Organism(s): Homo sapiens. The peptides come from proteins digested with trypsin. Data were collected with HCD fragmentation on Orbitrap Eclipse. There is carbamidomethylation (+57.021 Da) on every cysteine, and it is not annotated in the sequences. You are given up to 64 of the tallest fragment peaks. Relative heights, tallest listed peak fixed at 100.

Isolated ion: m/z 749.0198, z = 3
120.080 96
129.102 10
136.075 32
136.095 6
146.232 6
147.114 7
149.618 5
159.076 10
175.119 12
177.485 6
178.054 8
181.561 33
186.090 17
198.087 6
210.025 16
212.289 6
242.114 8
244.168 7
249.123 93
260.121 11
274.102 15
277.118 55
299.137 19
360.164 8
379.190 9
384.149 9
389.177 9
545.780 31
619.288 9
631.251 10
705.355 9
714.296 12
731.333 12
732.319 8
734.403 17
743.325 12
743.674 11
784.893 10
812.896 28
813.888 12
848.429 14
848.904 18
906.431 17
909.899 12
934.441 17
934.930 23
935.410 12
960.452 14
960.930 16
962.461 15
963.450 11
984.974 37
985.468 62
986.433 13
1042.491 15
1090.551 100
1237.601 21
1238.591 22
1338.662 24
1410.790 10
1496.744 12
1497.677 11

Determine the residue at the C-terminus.
K, lysine.

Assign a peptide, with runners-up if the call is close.
FETGDAGASATFPMQCSALRK, 0.99

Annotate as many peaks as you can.
| m/z | ion |
|---|---|
| 120.080 | imm F |
| 129.102 | y1-H2O |
| 147.114 | y1 |
| 159.076 | int(TG) |
| 244.168 | y4 2+ |
| 249.123 | a2 |
| 274.102 | int(TGD) |
| 277.118 | b2 |
| 545.780 | y9 2+ |
| 705.355 | y12 2+ |
| 734.403 | y6 |
| 812.896 | y15 2+ |
| 848.429 | y16 2+ |
| 934.441 | y18 2+ |
| 984.974 | y19 2+ |
| 985.468 | y19 2+ M+1 |
| 1090.551 | y9 |
| 1237.601 | y10 |
| 1338.662 | y11 |
| 1496.744 | y13 |

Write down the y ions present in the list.
y1, y4, y6, y9, y10, y11, y12, y13, y15, y16, y18 and y19.

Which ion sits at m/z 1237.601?
mz=1237.601; ion=y10; description=the last 10 residues (FPMQCSALRK), charge 1+

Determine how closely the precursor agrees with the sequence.
Theoretical m/z = 749.0174, thus error = +3.2 ppm.

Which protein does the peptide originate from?
Eukaryotic translation initiation factor 5A-1 (EIF5A, P63241), residues 7 to 27 (shared; other genes: 1).